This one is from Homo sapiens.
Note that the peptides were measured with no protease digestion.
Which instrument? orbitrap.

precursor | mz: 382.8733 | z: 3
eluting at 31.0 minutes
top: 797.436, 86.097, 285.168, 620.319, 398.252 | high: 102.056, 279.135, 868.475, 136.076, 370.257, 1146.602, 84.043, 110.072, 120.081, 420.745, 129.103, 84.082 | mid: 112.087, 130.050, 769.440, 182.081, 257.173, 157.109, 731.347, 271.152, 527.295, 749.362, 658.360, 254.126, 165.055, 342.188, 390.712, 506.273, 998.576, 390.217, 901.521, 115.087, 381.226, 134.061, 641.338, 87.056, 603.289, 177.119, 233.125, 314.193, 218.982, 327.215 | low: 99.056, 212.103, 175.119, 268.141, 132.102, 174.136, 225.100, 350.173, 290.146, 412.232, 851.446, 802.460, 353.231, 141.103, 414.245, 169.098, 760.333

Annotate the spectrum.
y1	182.081
y2	279.135
y3	350.173
y4	506.273
y5	620.319
y6	749.362
b2	285.168
b3	398.252
b4	527.295
b5	641.338
b6	797.436
b7	868.475
y5-NH3	603.289
y6-H2O	731.347
b2-NH3	268.141
b3-NH3	381.226
b6-H2O++	390.217
b6-NH3++	390.712
b7-NH3	851.446
a2	257.173
a3	370.257
a6	769.440
precursor	1146.602
internal AP-CO	141.103
internal AP	169.098
internal NR	271.152
internal NRA	342.188
Imm-E-H2O	84.043
Imm-L/I	86.097
Imm-N	87.056
Imm-E	102.056
Imm-R-NH3	112.087
Imm-Y	136.076

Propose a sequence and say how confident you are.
{"RQLENRAPY": 0.99}

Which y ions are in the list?
y1, y2, y3, y4, y5 and y6.